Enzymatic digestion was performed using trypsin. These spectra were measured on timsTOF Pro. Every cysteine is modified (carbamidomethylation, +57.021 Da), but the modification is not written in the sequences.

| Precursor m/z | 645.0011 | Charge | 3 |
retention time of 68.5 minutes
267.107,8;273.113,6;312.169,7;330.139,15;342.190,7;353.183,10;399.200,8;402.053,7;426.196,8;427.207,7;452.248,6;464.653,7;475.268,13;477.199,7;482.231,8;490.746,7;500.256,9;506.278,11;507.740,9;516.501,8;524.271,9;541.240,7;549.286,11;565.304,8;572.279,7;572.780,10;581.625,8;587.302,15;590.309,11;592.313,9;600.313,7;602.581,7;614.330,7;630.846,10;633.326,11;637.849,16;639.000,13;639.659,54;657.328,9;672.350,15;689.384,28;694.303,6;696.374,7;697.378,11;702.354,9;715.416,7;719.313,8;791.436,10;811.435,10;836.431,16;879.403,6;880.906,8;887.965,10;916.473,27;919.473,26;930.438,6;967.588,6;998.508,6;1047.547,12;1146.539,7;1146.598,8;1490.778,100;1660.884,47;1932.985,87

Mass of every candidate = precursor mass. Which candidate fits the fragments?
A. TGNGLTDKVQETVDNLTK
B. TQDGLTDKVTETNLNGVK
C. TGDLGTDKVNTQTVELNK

Option A: TGNGLTDKVQETVDNLTK.

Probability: 99%
Interpreted peaks: b4 = 330.139 | b5-NH3 = 426.196 | y9^2 = 524.271 | b11^2 = 572.279 | y5 = 590.309 | y16^3 = 592.313 | y11^2 = 637.849 | precursor-H2O^3 = 639.000 | b13^2 = 672.350 | y6 = 689.384 | y16^2 = 887.965 | y17^2 = 916.473 | y8 = 919.473 | y9 = 1047.547 | y10 = 1146.598 | y13 = 1490.778 | y15 = 1660.884 | precursor = 1932.985